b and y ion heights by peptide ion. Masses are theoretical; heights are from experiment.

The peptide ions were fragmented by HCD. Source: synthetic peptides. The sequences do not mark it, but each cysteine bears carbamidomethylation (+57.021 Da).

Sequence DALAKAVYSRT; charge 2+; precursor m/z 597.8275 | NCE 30
120.0655 Th, 23 = y1
187.0713 Th, 256 = b2
276.1666 Th, 23 = y2
300.1554 Th, 604 = b3
363.1987 Th, 93 = y3
371.1925 Th, 279 = b4
412.7349 Th, 232 = y7++
448.2534 Th, 256 = y8++
499.2875 Th, 46 = b5
504.7955 Th, 232 = y9++
526.2620 Th, 279 = y4
538.2984 Th, 116 = b10++
540.3140 Th, 256 = y10++
570.3246 Th, 163 = b6
625.3304 Th, 372 = y5
669.3930 Th, 70 = b7
696.3675 Th, 999 = y6
824.4625 Th, 511 = y7
895.4996 Th, 395 = y8
1008.5837 Th, 46 = y9

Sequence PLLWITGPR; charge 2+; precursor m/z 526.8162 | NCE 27
211.1441 Th, 869 = b2
272.1717 Th, 40 = y2
324.2282 Th, 390 = b3
329.1932 Th, 130 = y3
365.2057 Th, 10 = y6++
421.7478 Th, 30 = y7++
430.2408 Th, 290 = y4
510.3075 Th, 140 = b4
543.3250 Th, 430 = y5
623.3915 Th, 60 = b5
724.4392 Th, 30 = b6
729.4042 Th, 809 = y6
842.4883 Th, 999 = y7
955.5724 Th, 200 = y8

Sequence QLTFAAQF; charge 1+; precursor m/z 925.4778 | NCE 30
242.1499 Th, 999 = b2
294.1448 Th, 517 = y2
343.1976 Th, 670 = b3
365.1819 Th, 200 = y3
490.2660 Th, 153 = b4
561.3031 Th, 458 = b5
632.3402 Th, 282 = b6